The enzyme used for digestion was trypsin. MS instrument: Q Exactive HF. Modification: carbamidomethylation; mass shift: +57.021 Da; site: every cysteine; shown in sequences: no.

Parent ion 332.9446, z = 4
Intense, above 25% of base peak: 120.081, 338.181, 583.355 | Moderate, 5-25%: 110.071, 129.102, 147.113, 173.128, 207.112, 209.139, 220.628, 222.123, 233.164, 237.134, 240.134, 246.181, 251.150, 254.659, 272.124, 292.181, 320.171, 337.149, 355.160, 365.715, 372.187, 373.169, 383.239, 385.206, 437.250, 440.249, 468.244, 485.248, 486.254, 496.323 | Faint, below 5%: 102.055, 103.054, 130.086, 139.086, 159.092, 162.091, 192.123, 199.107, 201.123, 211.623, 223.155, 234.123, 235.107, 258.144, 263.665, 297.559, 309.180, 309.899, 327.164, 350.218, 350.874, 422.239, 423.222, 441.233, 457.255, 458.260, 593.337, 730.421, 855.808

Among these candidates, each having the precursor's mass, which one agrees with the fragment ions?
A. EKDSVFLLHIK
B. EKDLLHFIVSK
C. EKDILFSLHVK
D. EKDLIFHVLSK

C

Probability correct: 99%
Annotated peaks:
ion	m/z
immonium F	120.081
y5	583.355
int SLH	338.181
b3-H2O	355.160
b4-H2O	468.244
y3	383.239
b2-H2O	240.134
y4	496.323
immonium H	110.071
int HV	237.134
int FS-CO	207.112
y1-H2O	129.102
int HV-CO	209.139
int LH	251.150
int SL-CO	173.128
y2	246.181
int SLHV	437.250
y6++	365.715
int SLH-H2O	320.171
b4	486.254
y1	147.113
b3	373.169
y5++	292.181
int FSLH	485.248
int FS	235.107
b2	258.144
y6	730.421
a4	458.260
int LHV	350.218
y1-NH3	130.086
y3++	192.123
int SL	201.123
a1	102.055
int LH-CO	223.155